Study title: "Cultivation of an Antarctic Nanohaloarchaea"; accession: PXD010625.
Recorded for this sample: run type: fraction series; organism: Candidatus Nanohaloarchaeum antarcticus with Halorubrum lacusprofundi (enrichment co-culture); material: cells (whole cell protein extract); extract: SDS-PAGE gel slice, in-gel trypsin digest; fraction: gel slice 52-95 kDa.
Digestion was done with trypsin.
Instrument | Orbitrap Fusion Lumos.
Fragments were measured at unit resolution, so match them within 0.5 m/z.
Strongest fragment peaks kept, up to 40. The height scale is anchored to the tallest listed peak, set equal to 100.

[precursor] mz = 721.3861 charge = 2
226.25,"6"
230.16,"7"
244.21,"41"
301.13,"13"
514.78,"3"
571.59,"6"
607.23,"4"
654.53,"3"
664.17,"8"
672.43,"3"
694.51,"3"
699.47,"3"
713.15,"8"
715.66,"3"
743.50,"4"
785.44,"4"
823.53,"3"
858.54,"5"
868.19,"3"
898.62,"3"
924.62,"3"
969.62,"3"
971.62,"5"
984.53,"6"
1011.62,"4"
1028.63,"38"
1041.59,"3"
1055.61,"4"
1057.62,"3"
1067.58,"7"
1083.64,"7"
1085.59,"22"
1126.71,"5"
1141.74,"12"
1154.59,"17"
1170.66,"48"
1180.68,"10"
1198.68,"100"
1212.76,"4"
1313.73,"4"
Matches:
  DNAIGLDRETIPK (confident, 99%)
Modifications: none | Share of listed intensity explained: 83% | Bonds covered: 10 of 12 | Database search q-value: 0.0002 | Precursor neutral mass: 1440.758 Da
Peaks accounted for:
b11 1198.68
a11 1170.66
y2 244.21
y9 1028.63
b10 1085.59
b3 301.13
y10 1141.74
b11-H2O 1180.68
y12²⁺ 664.17
precursor-NH3²⁺ 713.15
b2 230.16
b10-H2O 1067.58
y2-H2O 226.25
b9 984.53
y10²⁺ 571.59
y7 858.54
y8 971.62
y11 1212.76
y6 743.50
y9-NH3 1011.62
y9²⁺ 514.78
b7 699.47
a10 1057.62